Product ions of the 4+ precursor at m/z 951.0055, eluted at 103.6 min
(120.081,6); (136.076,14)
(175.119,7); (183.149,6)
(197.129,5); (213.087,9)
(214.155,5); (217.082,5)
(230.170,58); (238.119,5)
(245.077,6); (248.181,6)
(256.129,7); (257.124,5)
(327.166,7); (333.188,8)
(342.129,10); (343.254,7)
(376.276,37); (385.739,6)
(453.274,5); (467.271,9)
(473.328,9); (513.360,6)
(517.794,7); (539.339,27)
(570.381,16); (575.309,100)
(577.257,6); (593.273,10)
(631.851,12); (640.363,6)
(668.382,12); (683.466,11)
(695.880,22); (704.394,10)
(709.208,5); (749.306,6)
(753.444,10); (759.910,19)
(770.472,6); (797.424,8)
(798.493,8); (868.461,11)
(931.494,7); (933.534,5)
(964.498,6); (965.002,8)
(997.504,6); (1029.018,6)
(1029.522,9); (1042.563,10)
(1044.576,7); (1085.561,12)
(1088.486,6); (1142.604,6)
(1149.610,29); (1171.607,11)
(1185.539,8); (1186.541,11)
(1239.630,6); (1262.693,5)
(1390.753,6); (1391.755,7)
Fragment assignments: 136.076 imm Y, 217.082 TD internal, 230.170 whole tag, 257.124 QQ internal, 376.276 y1, 385.739 b5^2+, 467.271 b6^2+, 517.794 b7^2+, 539.339 y2, 575.309 b8^2+, 631.851 b9^2+, 668.382 y3, 695.880 b10^2+, 753.444 b5-17, 759.910 b11^2+, 770.472 b5, 797.424 y4, 868.461 y5, 933.534 b6, 964.498 y12^2+, 965.002 y12^2+ 13C, 997.504 y6, 1029.018 y13^2+, 1029.522 y13^2+ 13C, 1085.561 y14^2+, 1149.610 b8, 1239.630 y8, 1262.693 b9, 1390.753 b10, 1391.755 b10 13C
Sequences that fit: {"[TMT6plex]-RLEAAYTDLQQILESEK[TMT6plex]DLEEAEEYK[TMT6plex]": "confident, 99%"}
Modifications: a TMT 6/10/11-plex tag on the N-terminus, a TMT 6/10/11-plex tag on K17 and a TMT 6/10/11-plex tag on K26
Theoretical neutral mass: 3799.9976 Da
Precursor mass error: -1.2 ppm
Matched intensity: 65%
Bond coverage: 17 of 25
Source protein: Tubulin-specific chaperone A (Tbca, P48428)
Measured neutral mass: 3799.993 Da

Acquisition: Species: Mus musculus. Experimental condition: material: liver. Cleavage enzyme: trypsin. Spectra from Q Exactive HF.